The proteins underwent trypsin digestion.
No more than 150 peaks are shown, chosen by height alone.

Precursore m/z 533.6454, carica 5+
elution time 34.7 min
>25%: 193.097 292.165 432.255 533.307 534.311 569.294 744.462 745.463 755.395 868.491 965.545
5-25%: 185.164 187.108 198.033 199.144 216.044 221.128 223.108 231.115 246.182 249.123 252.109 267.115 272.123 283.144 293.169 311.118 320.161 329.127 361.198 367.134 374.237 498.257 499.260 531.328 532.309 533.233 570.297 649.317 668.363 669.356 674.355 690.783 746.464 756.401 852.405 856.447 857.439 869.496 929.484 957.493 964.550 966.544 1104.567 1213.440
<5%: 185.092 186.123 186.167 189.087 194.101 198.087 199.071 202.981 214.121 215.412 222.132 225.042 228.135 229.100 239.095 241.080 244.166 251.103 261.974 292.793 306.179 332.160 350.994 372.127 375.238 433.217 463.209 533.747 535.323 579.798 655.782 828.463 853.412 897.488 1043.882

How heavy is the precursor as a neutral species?
The calculation (m/z − 1.00728) × 5 returns 2663.191 Da.

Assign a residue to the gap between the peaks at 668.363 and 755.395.
The gap comes to 87.032. The residue that fits is serine (S), residue mass 87.032.

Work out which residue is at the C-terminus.
Arginine (R).

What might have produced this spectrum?
HNDERHYTEQSYFTTSVAHWR [near certain]

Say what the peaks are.
y6 at 755.40 | y4 at 569.29 | y7 at 856.45 | y6 13C at 756.40 | y3 at 498.26 | y2 at 361.20 | y8 at 957.49 | b2 at 252.11 | y5 at 668.36 | y4 13C at 570.30 | b3 at 367.13 | y3 13C at 499.26 | b11-NH3++ at 690.78 | y9 at 1104.57 | b10++ at 655.78

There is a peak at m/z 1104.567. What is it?
For m/z 1104.567, the assignment is y9: the last 9 residues (FTTSVAHWR), charge 1+.

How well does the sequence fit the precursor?
By calculation the m/z is 533.6453, which means an error of +0.2 ppm.

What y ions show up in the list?
y2, y3, y4, y5, y6, y7, y8 and y9.

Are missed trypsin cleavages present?
The count is 1, after R5.